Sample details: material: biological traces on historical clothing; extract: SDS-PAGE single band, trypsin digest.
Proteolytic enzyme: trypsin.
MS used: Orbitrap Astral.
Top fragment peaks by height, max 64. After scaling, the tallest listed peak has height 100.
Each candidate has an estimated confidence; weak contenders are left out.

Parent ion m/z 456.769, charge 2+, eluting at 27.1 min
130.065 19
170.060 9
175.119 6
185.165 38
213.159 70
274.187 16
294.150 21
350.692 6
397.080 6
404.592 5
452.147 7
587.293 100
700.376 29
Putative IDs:
1. VLIPWER, 90%
Mods: none
Cleavages seen: 3 of 6
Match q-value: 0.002
Observed mass: 911.523 Da
Fragment ions:
y1	175.119
a2	185.165
b2	213.159
y4²⁺	294.150
y5²⁺	350.692
y4	587.293
y5	700.376